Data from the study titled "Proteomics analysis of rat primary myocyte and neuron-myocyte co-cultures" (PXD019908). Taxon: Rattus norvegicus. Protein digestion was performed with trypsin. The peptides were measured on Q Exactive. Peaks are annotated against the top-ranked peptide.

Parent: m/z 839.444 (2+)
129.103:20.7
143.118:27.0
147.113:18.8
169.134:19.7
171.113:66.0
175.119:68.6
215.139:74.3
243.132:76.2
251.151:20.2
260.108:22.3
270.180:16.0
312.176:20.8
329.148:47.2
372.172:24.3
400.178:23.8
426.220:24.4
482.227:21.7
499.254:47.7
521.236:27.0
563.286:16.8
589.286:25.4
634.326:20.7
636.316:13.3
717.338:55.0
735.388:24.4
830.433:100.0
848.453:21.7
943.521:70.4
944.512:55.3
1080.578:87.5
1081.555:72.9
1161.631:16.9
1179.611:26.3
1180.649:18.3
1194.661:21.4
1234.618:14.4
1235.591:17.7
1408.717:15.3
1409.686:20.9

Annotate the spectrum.
- y1+, 175.119
- y2+, 312.176
- y3+, 426.220
- y4+, 589.286
- y5+, 717.338
- y6+, 830.433
- y7+, 943.521
- y8+, 1080.578
- y11+, 1408.717
- b2+, 171.113
- b3+, 270.180
- b5+, 499.254
- b7+, 735.388
- b8+, 848.453
- b5-NH3+, 482.227
- b9-NH3+, 944.512
- a2+, 143.118
- internal HL, 251.151
- internal VND, 329.148

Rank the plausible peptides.
- VAVNDVHLLQYNHR: 0.99